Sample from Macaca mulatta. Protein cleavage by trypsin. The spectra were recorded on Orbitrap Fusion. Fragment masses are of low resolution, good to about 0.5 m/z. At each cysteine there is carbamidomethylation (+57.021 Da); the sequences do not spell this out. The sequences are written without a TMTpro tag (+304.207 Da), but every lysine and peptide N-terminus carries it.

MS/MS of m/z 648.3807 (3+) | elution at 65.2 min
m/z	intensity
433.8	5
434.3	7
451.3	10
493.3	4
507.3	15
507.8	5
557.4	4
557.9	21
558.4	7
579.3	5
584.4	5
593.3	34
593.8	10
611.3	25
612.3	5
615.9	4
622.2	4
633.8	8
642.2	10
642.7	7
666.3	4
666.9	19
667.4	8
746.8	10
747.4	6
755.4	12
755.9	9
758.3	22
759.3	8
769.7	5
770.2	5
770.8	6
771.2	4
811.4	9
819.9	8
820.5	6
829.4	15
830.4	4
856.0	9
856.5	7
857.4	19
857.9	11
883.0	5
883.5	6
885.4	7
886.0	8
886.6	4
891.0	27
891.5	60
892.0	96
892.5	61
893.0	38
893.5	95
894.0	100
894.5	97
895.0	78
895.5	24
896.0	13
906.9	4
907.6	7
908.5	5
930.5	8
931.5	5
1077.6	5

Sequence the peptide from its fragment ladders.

The precursor ion (m/z 648.3807, charge 3+) has a neutral mass of 1942.120 Da.

For the y series, read from the C-terminus and start from water plus a proton (19.018):
y1 451.3: +432.3 = K(+304.21)
y2 611.3: +160.0 = C(+57.02)
y3 758.3: +147.0 = F
y4 829.4: +71.1 = A
y5 930.5: +101.1 = T
y6 1077.6: +147.1 = F
Mass difference, last y ion to MH+: 865.5 = maybe E + K(+304.21), after taking off the terminal +304.21; order not shown

What the steps support is [865.5]FTAFCK; they leave the rest open.

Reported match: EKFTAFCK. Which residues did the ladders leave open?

- (tmtpro)-EK(tmtpro): calculated 865.552, observed 865.5
Whole peptide: calculated 1942.117 Da, measured 1942.120.

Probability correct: 99%
Fragment assignments:
451.3  y1
611.3  y2
758.3  y3
829.4  y4
930.5  y5
1077.6  y6
755.4  y7²⁺
507.3  b3²⁺
557.9  b4²⁺
593.8  b5²⁺
666.9  b6²⁺
612.3  y2+i
759.3  y3+i
830.4  y4+i
931.5  y5+i